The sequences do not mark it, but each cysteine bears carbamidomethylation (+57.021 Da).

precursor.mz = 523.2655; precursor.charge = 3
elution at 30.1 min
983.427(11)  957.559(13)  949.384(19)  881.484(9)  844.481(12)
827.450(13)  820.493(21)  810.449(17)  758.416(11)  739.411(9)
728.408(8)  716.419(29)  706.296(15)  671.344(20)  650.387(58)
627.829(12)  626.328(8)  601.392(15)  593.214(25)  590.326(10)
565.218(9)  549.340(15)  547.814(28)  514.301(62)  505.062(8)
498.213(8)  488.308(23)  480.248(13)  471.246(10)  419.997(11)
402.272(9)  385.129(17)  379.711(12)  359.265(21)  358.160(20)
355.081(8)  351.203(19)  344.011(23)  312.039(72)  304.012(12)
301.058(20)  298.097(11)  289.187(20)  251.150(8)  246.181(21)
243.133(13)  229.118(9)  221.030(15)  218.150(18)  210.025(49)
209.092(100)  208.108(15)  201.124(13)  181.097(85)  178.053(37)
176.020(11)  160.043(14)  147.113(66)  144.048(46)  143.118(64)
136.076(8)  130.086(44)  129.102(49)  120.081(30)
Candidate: EPSCHLQDLELVK 99%
Modified residues: only the fixed ones; Molecular formula: C67H110N18O23S; Calculated mass: 1566.7712 Da; Matched intensity: 39%; Order not shown by the fragments: none
Marked peaks: y1 147.113, y2 246.181, y3 359.265, y4 488.308, y5 601.392, y6 716.419, y7 844.481, y8 957.559, y9++ 547.814, y10++ 627.829, y11++ 671.344, y12+++ 480.248, y1-H2O 129.102, y1-NH3 130.086, y7-NH3 827.450, b2-H2O 209.092, b5-H2O 593.214, b6-H2O 706.296, b8-H2O 949.384, internal DLE 358.160, internal SCH 385.129, internal DLEL 471.246, internal SCHL 498.213

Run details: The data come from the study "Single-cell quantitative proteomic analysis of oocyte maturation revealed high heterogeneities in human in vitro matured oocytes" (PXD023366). The sample material stems from Homo sapiens. Sample details: material: oocyte (single cell); time: metaphase II; treatment: in vitro maturation. The protein sample was treated with trypsin for digestion. Instrument and fragmentation method: Q Exactive HF, HCD.